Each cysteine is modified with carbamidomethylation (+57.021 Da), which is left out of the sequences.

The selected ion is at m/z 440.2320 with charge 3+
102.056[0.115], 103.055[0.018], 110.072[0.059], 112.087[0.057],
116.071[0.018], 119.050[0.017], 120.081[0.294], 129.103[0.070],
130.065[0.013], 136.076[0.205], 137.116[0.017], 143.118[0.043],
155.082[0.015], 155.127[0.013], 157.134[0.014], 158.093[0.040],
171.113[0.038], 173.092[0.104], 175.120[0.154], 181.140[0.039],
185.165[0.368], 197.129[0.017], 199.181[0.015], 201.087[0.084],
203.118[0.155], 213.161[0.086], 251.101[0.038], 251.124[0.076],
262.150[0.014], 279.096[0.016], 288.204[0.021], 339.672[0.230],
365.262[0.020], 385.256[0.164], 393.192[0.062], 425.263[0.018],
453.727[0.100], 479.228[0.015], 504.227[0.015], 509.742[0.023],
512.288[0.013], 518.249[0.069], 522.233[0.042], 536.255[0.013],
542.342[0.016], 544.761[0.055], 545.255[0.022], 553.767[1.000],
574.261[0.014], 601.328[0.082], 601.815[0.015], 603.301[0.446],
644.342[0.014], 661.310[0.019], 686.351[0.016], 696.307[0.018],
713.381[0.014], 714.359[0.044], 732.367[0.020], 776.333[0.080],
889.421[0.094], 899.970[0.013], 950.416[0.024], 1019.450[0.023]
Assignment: IVAELDREMSR [high, 99%]
Modified residues: none
Formula: C54H95N17O19S
Calculated mass: 1317.6711 Da
Error: +2.3 ppm
Explained intensity: 66%
Protein: Coatomer subunit epsilon (COPE, O14579)
Residues: 100-110
Protein's organism: Homo sapiens
Observed mass: 1317.674 Da
Peak assignments:
102.056[0.115] <imm. E>, 103.055[0.018] <none>, 110.072[0.059] <none>, 112.087[0.057] <imm. R-17>,
116.071[0.018] <none>, 119.050[0.017] <none>, 120.081[0.294] <none>, 129.103[0.070] <none>,
130.065[0.013] <none>, 136.076[0.205] <none>, 137.116[0.017] <none>, 143.118[0.043] <int VA-28>,
155.082[0.015] <none>, 155.127[0.013] <none>, 157.134[0.014] <none>, 158.093[0.040] <y1-17>,
171.113[0.038] <int VA>, 173.092[0.104] <int AE-28>, 175.120[0.154] <y1>, 181.140[0.039] <none>,
185.165[0.368] <a2>, 197.129[0.017] <none>, 199.181[0.015] <none>, 201.087[0.084] <int AE>,
203.118[0.155] <none>, 213.161[0.086] <b2>, 251.101[0.038] <none>, 251.124[0.076] <none>,
262.150[0.014] <y2>, 279.096[0.016] <none>, 288.204[0.021] <none>, 339.672[0.230] <y5^2>,
365.262[0.020] <none>, 385.256[0.164] <none>, 393.192[0.062] <y3>, 425.263[0.018] <none>,
453.727[0.100] <y7^2>, 479.228[0.015] <none>, 504.227[0.015] <y4-18>, 509.742[0.023] <none>,
512.288[0.013] <none>, 518.249[0.069] <y8^2>, 522.233[0.042] <y4>, 536.255[0.013] <none>,
542.342[0.016] <none>, 544.761[0.055] <y9-18^2>, 545.255[0.022] <y9-17^2>, 553.767[1.000] <y9^2>,
574.261[0.014] <none>, 601.328[0.082] <none>, 601.815[0.015] <none>, 603.301[0.446] <y10^2>,
644.342[0.014] <none>, 661.310[0.019] <y5-17>, 686.351[0.016] <none>, 696.307[0.018] <none>,
713.381[0.014] <none>, 714.359[0.044] <none>, 732.367[0.020] <none>, 776.333[0.080] <y6-17>,
889.421[0.094] <y7-17>, 899.970[0.013] <none>, 950.416[0.024] <none>, 1019.450[0.023] <none>

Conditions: The sample is from Homo sapiens. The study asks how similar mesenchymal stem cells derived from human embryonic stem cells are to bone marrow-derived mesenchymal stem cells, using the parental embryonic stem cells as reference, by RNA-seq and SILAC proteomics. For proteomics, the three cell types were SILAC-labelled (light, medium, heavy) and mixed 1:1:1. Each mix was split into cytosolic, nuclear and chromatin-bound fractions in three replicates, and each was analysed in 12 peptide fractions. Sample conditions: material: cultured cells; method: SILAC triplex (light, medium, heavy), Q Exactive HCD DDA; mixed cell types: embryonic stem cells, embryonic stem cell-derived MSC, bone marrow-derived MSC; extract: chromatin-bound protein fraction; fraction: 2. The data were collected using HCD fragmentation.